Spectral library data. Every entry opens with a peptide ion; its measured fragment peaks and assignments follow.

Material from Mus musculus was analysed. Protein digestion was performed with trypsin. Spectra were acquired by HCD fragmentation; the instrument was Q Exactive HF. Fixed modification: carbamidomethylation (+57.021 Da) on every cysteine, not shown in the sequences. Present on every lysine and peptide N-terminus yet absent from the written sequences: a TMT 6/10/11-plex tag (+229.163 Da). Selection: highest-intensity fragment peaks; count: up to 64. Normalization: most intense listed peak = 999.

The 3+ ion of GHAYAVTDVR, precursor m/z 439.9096
136.076 879 Y immonium
142.098 84
143.118 80 int AV-CO
157.108 16 y1-H2O
158.093 114 y1-NH3
171.113 42 int AV
175.119 361 y1
187.108 57 int DV-CO
198.631 282
207.113 114 int AY-CO
212.629 181 b2 2+
214.155 19
215.103 23 int DV
215.139 18
217.082 48 int TD
230.170 82 intact tag
234.150 25
235.108 70 int AY
239.151 30
247.197 19
248.148 48 b3 2+
248.181 24
256.177 13 y2-H2O
257.161 130 y2-NH3
259.197 49 a1
274.187 999 y2
287.191 201 b1
298.139 22 int VTD-H2O
301.424 33
306.145 14 int AYA
315.682 60
316.150 44 int VTD
329.679 26 b4 2+
372.187 19 y3-NH3
380.260 29
387.187 23 int AVTD
389.214 24 y3
396.255 218 a2
423.247 16
423.266 11
424.250 714 b2
467.293 120 a3
473.236 24 y4-NH3
490.262 66 y4
492.268 17
495.288 405 b3
589.331 65 y5
630.357 26 a4
658.352 60 b4
660.367 103 y6
729.389 14 b5
823.428 14 y7
Confidence: confident, 99%

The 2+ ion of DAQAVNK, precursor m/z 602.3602
122.072 103
136.076 69
143.118 21
158.092 19
167.747 19
173.150 118
175.119 127
176.160 38
186.153 41
188.160 91
200.103 36
204.114 21
221.140 33
223.053 20
229.167 22
230.171 999 intact tag
230.177 106
248.181 281
248.187 38
249.135 38
273.212 117
287.192 22
301.427 201
303.177 30
313.244 24
315.130 18
323.909 32
330.234 19
345.197 300 b1
370.651 19
371.189 33
376.276 215 y1
388.239 131 a2
416.234 154 b2
433.260 32
447.313 29
464.757 23
473.294 28 y2-NH3
490.319 182 y2
516.298 108 a3
544.293 316 b3
587.335 33 a4
589.389 148 y3
615.331 330 b4
660.424 85 y4
673.534 20
686.402 37 a5
690.382 20
714.398 105 b5
725.197 30
725.232 24
752.311 19
828.441 31 b6
829.427 34
846.451 25
859.520 91 y6
974.544 27
1031.567 20
1032.575 22
1046.584 41
1047.463 22
1048.592 77
1049.589 79
1057.587 22
Confidence: confident, 99%

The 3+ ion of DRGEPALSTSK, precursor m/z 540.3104
141.102 123 int PA-CO
143.082 120
161.092 79
169.097 165 int PA
171.076 136
173.150 65
175.119 71
176.160 68
186.153 75
188.160 71
207.992 59
213.784 180
213.791 112
222.157 61
230.170 999 intact tag
230.177 71
248.181 579
251.153 149 b2 2+
265.666 130
279.664 104 b3 2+
301.423 81
305.182 61
314.660 68
330.187 530
344.185 476 b4 2+
345.196 151 b1
376.275 569 y1
392.711 358 b5 2+
414.232 570
415.250 77
428.230 369 b6 2+
458.164 101
459.275 105
463.308 734 y2
470.774 200
484.271 87 b2-NH3
484.772 138 b7 2+
501.298 81 b2
514.290 69
528.288 86 b8 2+
564.356 494 y3
585.319 59
633.375 102 y4-H2O
637.868 58 y10 2+
642.341 173
651.388 855 y4
659.368 108 a4
670.336 807 b4-NH3
687.362 180 b4
730.899 63
731.400 75
732.902 117
764.472 223 y5
767.389 104 b5-NH3
784.415 91 b5
810.432 150
827.458 350 a6
835.508 80 y6
838.426 280 b6-NH3
855.452 251 b6
932.562 148 y7
940.541 153 a7
968.537 98 b7
1027.572 57
Confidence: confident, 99%

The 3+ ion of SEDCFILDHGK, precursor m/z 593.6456
120.081 999 F immonium
133.043 128 C(cam) immonium
136.076 28
156.077 23
157.134 92
158.093 28
175.119 102
175.156 72
185.129 40
188.160 66
195.088 80 int HG
213.447 26
213.455 115
213.465 126
213.474 34
213.482 40
213.489 189
213.495 220
213.500 49
217.082 23
225.098 29 int DH-CO
230.170 644 intact tag
230.177 34
233.165 25
236.067 21
248.181 291
248.187 45
248.940 23
253.093 93 int DH
276.168 29
285.682 100 y3 2+
301.420 65
301.431 77
317.202 89 b1
322.188 20
350.195 21
376.275 223 y1
413.234 23
414.232 21
433.297 965 y2
446.245 164 b2
561.272 764 b3
570.357 333 y3
578.299 130
630.294 241
642.823 25
673.401 38
685.383 186 y4
693.308 272 a4
721.267 26
721.303 761 b4
777.361 41
788.425 29
798.467 71 y5
840.375 347 a5
868.371 464 b5
889.473 78
953.462 35 a6
981.453 73 b6
1002.556 24
1085.297 20
1209.561 23 b8
1221.074 21
1656.576 20
Confidence: confident, 99%

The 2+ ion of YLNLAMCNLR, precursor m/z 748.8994
120.081 144
133.043 49 C(cam) immonium
133.188 39
136.076 83 Y immonium
150.281 39
159.092 59
173.150 46
175.119 383 y1
175.156 48
186.153 44
188.160 130
200.139 41
213.762 750
226.348 39
228.134 60
230.170 999 intact tag
230.176 106
248.181 279
248.187 54
275.081 117
301.427 288
323.909 194
341.218 50 int LNL
343.253 38
363.831 38
365.239 210 a1
376.276 262
385.219 79 y3-NH3
389.777 40
393.234 217 b1
430.816 67
436.768 84
457.296 43
458.280 55
478.323 46 a2
495.762 50
506.317 72 b2
512.730 49
530.741 300
532.739 156
548.752 54
550.748 44
557.817 68
562.275 60 y4
574.732 65
574.987 41
591.686 41
594.357 39
620.361 403 b3
654.927 39
664.926 45
733.444 140 b4
790.360 54
804.482 167 b5
870.272 41
982.070 43
991.481 139 y8
1104.566 81 y9
1209.603 40 b8
1338.664 57
1339.663 164
1341.672 75
1342.672 137
1367.723 40
Confidence: confident, 99%